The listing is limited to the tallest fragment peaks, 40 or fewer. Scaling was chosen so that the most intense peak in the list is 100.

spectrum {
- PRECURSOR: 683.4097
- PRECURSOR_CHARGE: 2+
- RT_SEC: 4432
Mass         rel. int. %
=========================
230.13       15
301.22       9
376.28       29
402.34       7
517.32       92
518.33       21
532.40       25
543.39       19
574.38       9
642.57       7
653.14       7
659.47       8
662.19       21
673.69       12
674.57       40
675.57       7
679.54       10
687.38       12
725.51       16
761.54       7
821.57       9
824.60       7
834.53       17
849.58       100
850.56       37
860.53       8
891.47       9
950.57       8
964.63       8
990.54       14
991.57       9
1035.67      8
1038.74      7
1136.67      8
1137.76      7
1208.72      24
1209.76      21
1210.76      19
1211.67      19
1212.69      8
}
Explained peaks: 376.28 is y1, 402.34 is b2, 517.32 is b3, 518.33 is b3 13C, 532.40 is y3, 574.38 is b4, 659.47 is a5, 674.57 is parent-H2O²⁺, 679.54 is y4, 687.38 is b5, 834.53 is b6, 849.58 is y6, 850.56 is y6 13C, 891.47 is b7, 964.63 is y7, 990.54 is b8, 991.57 is b8 13C, 1035.67 is y8
Proposed peptides:
* [+229.1629]-TADGLFGVK[+229.1629] 99%
Modifications: a TMT 6/10/11-plex tag on the N-terminus and a TMT 6/10/11-plex tag on K9
Molecular formula: C57[13C]8H106N12[15N]2O17
Calculated mass: 1364.8069 Da
Share of listed intensity explained: 63%
Cleavages seen: 8 of 8
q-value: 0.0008
Precursor neutral mass: 1364.805 Da
Specificity: one end was not made by the enzyme
Stretches of unproven order: none

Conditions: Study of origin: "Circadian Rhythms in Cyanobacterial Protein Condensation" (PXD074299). Organism of origin: Synechococcus elongatus PCC 7942 = FACHB-805. The study asks how the circadian clock controls glycogen metabolism in the cyanobacterium Synechococcus elongatus PCC 7942, focusing on rhythmic condensation of glycogen synthase GlgA. Cells collected at dawn and dusk were separated into insoluble pellet and soluble supernatant fractions, and their proteomes were compared by TMT-labelled quantitative proteomics. Conditions of this sample: strain: PCC 7942; time: dusk; extract: insoluble pellet fraction. Protease for the digest: trypsin. Note that the data were acquired on Orbitrap Fusion Lumos with CID fragmentation. Fragments were measured at unit resolution, so match them within 0.5 m/z.